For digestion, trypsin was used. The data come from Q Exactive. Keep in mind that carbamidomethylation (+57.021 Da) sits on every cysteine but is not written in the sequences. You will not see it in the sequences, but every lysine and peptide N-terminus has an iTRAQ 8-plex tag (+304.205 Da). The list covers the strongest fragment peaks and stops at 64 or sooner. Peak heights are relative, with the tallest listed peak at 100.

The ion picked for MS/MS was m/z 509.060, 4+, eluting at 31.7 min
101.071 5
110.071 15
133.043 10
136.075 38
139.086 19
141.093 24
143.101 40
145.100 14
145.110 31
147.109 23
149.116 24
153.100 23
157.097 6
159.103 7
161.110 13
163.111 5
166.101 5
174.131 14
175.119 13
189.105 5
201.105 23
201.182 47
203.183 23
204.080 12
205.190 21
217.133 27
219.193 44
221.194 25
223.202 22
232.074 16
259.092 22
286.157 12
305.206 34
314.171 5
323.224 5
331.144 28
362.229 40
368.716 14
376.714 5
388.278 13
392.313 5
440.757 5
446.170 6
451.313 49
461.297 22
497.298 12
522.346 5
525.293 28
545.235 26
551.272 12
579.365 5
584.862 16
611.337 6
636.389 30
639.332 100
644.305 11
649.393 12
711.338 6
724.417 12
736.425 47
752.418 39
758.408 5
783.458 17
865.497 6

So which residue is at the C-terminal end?
That is lysine (K).

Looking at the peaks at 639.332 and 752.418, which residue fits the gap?
A gap of 113.086 fits leucine or isoleucine (L/I), residue mass 113.084.

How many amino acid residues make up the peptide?
A total of 10 residues.

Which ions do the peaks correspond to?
{"y1 +K": 451.313, "y4 +PMG": 736.425, "y4^2+": 368.716, "y5^2+ +K": 584.862, "b1 +G": 362.229, "b2 +Y": 525.293, "b3 +N": 639.332, "b4 +L": 752.418, "b5 +L": 865.497, "b6^2+ +K": 649.393, "a2": 497.298, "a3": 611.337, "a4": 724.417, "Imm-Y": 136.075}

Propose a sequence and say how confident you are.
GYNLLKPMGK (prob. 99%)

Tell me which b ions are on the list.
b1, b2, b3, b4, b5 and b6.

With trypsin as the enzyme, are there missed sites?
Missed cleavages: none.

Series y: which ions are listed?
y1, y4 and y5.

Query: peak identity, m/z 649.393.
The peak at m/z 649.393 is assigned to b6^2+, which represents the first 6 residues (GYNLLK), charge 2+.